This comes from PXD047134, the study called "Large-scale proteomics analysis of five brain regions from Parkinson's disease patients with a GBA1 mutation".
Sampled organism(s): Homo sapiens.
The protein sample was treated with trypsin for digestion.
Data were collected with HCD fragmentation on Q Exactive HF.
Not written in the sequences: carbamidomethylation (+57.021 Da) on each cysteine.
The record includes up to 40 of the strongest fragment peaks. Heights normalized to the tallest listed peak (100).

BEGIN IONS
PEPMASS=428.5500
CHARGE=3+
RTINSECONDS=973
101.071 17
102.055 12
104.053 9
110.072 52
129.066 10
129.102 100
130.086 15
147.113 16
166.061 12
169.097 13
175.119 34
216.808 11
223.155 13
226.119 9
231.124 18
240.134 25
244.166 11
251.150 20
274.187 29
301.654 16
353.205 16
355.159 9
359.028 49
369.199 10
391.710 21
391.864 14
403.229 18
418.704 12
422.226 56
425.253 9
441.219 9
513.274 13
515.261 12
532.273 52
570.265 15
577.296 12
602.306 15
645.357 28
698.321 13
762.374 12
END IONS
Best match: KGDVSVQEHER
Assignment confidence: fairly confident, 90%
PTMs: none
Elemental formula: C52H86N18O20
Mass error: +1.2 ppm
Share of listed intensity explained: 20%
Cleavages seen: 4 of 10
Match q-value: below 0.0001
Protein match: Contactin-3 (CNTN3, Q9P232)
Species: Homo sapiens
Observed mass: 1282.628 Da
Residues whose order the peaks leave open: K1-V6, H9-E10
Peak annotations: y1 = 175.119, y3 = 441.219, y4 = 570.265, y5 = 698.321, b2-NH3 = 169.097, immonium Q = 101.071, immonium E = 102.055, immonium H = 110.072